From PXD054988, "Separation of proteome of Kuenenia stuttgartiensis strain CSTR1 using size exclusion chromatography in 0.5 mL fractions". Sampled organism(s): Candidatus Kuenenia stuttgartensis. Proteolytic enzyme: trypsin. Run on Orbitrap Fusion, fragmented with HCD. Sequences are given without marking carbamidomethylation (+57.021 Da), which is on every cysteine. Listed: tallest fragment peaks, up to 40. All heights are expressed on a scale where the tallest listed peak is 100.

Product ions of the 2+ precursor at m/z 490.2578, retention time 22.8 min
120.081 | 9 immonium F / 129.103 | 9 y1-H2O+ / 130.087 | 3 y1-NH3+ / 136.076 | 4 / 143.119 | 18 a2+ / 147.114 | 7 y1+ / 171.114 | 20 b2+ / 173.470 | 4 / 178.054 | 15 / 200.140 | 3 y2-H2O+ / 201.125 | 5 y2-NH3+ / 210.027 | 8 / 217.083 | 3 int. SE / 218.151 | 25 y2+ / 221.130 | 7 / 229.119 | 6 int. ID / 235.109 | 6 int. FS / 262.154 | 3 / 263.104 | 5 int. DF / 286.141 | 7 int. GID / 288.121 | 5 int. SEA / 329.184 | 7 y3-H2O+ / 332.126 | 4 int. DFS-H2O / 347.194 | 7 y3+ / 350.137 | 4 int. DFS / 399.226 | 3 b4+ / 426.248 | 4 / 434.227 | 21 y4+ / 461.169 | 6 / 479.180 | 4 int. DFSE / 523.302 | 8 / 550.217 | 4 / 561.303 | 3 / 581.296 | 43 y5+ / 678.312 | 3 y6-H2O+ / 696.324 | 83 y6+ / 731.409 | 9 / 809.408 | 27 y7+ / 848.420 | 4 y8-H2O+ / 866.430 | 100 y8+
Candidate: LGIDFSEAK
Conf.: confident
Runners-up: nothing close
Formula: C44H70N10O15 | Theoretical neutral mass: 978.5022 Da | Mass error: -1.2 ppm | Neutral mass: 978.501 Da | Residues the ladder does not order: none